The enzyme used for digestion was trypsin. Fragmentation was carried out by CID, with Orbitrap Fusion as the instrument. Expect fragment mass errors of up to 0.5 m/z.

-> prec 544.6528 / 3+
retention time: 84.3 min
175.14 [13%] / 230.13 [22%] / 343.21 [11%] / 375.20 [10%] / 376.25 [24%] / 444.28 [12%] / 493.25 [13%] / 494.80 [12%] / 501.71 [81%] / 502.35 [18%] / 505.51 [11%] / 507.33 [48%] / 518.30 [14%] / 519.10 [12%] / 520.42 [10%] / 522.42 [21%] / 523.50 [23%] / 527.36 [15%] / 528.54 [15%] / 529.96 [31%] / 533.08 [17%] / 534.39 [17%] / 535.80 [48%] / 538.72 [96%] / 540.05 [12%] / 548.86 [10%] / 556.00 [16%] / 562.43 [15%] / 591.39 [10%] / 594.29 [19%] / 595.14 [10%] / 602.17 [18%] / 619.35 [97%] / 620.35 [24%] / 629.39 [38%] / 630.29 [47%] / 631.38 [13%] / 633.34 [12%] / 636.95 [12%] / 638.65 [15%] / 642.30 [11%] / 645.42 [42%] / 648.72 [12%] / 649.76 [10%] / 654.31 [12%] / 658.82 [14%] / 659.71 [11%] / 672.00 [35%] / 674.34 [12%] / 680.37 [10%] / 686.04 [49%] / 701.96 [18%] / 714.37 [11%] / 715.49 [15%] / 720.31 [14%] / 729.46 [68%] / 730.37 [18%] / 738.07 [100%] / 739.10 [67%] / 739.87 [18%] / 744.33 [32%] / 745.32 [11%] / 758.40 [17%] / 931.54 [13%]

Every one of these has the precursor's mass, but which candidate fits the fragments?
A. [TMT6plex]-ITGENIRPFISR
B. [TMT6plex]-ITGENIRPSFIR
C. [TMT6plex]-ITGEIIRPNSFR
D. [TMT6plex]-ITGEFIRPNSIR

A ([TMT6plex]-ITGENIRPFISR). Totals of matched b and y ions: 16 for A, 13 for B, 10 for C and 11 for D.

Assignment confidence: very high
What each peak is: 175.14 (y1), 343.21 (b1), 375.20 (y3), 444.28 (b2), 501.71 (y8^2), 507.33 (b7^2), 522.42 (y4), 538.72 (precursor-18^3), 556.00 (b8^2), 619.35 (y5), 620.35 (y5 M+1), 629.39 (b9^2), 630.29 (b4), 631.38 (b4 M+1), 645.42 (y11^2), 686.04 (b10^2), 729.46 (b11^2), 744.33 (b5), 745.32 (b5 M+1)